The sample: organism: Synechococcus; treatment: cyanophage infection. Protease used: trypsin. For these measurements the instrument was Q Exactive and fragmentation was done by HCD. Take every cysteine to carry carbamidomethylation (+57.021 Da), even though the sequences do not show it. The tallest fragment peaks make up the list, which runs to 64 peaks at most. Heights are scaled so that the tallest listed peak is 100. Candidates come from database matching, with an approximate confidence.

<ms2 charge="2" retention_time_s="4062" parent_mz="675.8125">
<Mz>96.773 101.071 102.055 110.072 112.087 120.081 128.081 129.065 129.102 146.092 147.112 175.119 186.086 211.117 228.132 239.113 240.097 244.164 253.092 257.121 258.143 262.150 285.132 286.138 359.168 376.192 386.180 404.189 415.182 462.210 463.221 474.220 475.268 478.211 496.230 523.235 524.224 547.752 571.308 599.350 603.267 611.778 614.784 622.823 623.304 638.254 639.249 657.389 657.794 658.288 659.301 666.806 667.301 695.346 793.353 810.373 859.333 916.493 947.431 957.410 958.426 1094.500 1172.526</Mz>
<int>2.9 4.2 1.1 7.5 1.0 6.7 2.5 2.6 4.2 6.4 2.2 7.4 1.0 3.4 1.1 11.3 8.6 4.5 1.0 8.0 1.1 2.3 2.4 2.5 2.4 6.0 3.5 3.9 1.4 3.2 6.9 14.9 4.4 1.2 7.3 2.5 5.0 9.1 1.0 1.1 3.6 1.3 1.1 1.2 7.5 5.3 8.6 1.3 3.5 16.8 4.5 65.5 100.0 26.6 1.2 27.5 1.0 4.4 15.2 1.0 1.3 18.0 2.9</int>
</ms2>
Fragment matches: y(1)+ = 175.119, y(2)+ = 262.150, y(3)+ = 376.192, y(6)+ = 695.346, y(7)+ = 810.373, y(8)+ = 947.431, y(8)++ = 474.220, y(9)+ = 1094.500, y(9)++ = 547.752, y(10)++ = 611.778, b(2)+ = 257.121, b(3)+ = 404.189, y(3)-NH3+ = 359.168, y(7)-NH3+ = 793.353, y(10)-NH3++ = 603.267, b(2)-H2O+ = 239.113, b(2)-NH3+ = 240.097, b(3)-H2O+ = 386.180, b(4)-H2O+ = 523.235, b(4)-NH3+ = 524.224, b(5)-NH3+ = 639.249, b(7)-NH3+ = 859.333, b(8)-H2O+ = 957.410, a(1)+ = 101.071, parent-H2O++ = 666.806, parent-NH3++ = 667.301, internal HD = 253.092, internal FH = 285.132, immonium H = 110.072, immonium R-NH3 = 112.087, immonium F = 120.081
Candidate: QQFHDGYVNSR
Conf.: 99%
PTMs: none; Formula: C58H83N19O19; Cleavages seen: 8 of 10; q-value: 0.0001; Neutral mass: 1349.610 Da